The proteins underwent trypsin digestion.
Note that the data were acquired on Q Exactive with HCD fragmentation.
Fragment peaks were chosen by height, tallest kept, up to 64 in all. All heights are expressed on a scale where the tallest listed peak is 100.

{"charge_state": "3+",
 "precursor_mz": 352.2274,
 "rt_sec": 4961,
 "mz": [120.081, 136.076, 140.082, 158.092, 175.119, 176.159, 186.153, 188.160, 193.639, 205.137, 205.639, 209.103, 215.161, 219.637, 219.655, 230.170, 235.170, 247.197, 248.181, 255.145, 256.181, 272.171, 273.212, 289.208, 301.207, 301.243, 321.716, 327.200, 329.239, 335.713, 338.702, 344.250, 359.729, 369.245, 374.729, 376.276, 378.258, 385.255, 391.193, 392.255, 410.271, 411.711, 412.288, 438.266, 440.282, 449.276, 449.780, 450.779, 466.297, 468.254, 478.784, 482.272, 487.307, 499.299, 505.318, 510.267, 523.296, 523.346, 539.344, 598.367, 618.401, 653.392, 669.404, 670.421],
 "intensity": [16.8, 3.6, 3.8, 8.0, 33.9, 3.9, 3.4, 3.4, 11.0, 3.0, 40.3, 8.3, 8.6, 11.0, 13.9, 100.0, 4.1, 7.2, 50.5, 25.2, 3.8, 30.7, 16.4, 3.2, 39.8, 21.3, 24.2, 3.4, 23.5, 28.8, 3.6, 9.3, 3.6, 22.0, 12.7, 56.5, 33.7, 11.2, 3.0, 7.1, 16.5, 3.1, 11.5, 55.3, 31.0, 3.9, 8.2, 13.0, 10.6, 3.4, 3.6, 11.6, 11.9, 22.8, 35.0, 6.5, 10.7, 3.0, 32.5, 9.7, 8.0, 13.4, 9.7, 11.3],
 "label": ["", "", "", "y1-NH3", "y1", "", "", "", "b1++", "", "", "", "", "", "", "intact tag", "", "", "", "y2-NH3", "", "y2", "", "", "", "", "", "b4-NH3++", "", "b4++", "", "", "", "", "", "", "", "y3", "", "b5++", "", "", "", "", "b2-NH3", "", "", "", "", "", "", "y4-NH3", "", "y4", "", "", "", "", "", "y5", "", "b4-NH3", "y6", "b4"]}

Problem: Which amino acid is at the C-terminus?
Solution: Residue: arginine (R).

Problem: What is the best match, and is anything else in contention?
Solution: [TMT6plex]-RAVNLPR [99%]

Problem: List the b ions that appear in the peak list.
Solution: b1, b4 and b5.

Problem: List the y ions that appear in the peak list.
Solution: y1, y2, y3, y4, y5 and y6.

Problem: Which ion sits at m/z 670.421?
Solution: mz=670.421; ion=b4; description=the first 4 residues (RAVN), charge 1+